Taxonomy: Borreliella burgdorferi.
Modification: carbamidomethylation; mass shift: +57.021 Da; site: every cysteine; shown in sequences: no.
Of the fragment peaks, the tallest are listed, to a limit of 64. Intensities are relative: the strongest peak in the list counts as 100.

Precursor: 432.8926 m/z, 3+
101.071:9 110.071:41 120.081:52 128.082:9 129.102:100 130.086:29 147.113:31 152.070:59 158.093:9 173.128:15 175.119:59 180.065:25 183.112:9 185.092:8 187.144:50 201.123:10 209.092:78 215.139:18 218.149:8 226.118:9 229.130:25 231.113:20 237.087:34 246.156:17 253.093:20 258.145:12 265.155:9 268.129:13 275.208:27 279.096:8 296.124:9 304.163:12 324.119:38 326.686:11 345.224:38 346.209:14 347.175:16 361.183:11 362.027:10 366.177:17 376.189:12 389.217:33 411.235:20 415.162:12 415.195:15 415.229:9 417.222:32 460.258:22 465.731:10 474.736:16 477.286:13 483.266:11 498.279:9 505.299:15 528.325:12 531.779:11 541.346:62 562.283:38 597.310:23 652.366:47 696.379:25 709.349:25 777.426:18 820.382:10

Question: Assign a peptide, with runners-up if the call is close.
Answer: KAM(ox)LQFGDDKK
Conf.: 99%
Lower-ranked matches: none

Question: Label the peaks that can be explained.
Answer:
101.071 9 Q immonium
110.071 41 ?
120.081 52 F immonium
128.082 9 ?
129.102 100 y1-H2O
130.086 29 y1-NH3
147.113 31 y1
152.070 59 ?
158.093 9 ?
173.128 15 ?
175.119 59 ?
180.065 25 ?
183.112 9 b2-NH3
185.092 8 ?
187.144 50 ?
201.123 10 ?
209.092 78 ?
215.139 18 ?
218.149 8 ?
226.118 9 ?
229.130 25 ?
231.113 20 ?
237.087 34 ?
246.156 17 ?
253.093 20 ?
258.145 12 ?
265.155 9 ?
268.129 13 ?
275.208 27 y2
279.096 8 ?
296.124 9 ?
304.163 12 ?
324.119 38 ?
326.686 11 ?
345.224 38 ?
346.209 14 ?
347.175 16 b3
361.183 11 ?
362.027 10 ?
366.177 17 ?
376.189 12 ?
389.217 33 ?
411.235 20 ?
415.162 12 ?
415.195 15 ?
415.229 9 ?
417.222 32 ?
460.258 22 b4
465.731 10 ?
474.736 16 ?
477.286 13 ?
483.266 11 ?
498.279 9 ?
505.299 15 ?
528.325 12 ?
531.779 11 ?
541.346 62 ?
562.283 38 y5
597.310 23 ?
652.366 47 ?
696.379 25 ?
709.349 25 y6
777.426 18 ?
820.382 10 y7-NH3

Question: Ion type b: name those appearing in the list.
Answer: b3 and b4.